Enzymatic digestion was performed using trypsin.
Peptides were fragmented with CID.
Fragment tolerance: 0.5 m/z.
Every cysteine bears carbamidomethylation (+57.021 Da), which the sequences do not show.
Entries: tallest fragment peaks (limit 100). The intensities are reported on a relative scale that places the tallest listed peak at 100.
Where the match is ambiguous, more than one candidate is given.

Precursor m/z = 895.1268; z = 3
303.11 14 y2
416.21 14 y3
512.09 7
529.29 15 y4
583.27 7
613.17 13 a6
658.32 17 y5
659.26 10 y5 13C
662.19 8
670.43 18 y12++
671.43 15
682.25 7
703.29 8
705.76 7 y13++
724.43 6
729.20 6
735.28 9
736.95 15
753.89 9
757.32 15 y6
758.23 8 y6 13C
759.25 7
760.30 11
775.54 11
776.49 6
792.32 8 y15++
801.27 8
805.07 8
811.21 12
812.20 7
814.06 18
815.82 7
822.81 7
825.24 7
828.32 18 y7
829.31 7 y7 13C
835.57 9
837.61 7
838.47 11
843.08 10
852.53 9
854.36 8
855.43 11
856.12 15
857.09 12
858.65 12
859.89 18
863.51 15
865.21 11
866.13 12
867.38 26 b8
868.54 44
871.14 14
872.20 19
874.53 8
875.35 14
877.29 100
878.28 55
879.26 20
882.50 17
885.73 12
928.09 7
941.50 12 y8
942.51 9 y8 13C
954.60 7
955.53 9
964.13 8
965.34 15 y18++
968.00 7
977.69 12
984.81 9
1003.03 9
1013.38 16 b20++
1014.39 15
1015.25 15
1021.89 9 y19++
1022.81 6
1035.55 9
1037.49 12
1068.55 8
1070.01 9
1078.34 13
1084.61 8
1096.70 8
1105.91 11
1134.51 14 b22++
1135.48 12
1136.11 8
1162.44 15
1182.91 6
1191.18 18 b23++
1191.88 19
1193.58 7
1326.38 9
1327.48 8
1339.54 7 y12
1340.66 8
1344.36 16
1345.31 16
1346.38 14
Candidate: DSFGAYIISM(+15.99)ATAPSDVLAVELLQR, 99%
Modifications: oxidation on M10
Theoretical neutral mass: 2682.3575 Da
Precursor error: +0.4 ppm
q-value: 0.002
Termini: one end was not made by the enzyme
Stretches of unproven order: D1-Y6, S9-M10, A11-T12, P14-V17, Q24-R25